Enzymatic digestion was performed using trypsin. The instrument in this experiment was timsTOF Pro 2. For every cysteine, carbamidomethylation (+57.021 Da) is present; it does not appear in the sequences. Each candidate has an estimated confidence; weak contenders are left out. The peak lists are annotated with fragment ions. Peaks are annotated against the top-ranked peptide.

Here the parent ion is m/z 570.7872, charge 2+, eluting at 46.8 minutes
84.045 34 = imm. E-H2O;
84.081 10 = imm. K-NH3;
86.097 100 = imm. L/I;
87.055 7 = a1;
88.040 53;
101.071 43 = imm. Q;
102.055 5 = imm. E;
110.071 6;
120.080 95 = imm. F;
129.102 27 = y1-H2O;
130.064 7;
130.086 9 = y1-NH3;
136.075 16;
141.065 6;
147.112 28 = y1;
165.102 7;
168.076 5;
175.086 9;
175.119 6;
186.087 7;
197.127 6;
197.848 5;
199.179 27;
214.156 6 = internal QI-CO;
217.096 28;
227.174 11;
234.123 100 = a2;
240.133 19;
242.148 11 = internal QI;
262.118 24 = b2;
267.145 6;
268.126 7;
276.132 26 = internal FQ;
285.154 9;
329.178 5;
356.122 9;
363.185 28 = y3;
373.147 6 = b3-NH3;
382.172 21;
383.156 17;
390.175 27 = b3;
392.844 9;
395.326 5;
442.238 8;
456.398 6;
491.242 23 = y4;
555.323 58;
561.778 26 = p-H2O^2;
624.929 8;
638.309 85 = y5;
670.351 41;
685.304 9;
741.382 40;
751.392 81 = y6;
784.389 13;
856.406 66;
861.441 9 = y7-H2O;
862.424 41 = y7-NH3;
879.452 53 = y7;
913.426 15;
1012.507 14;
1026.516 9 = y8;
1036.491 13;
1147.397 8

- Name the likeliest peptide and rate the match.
  NFQIFQSEK
Assignment confidence: very high, 99%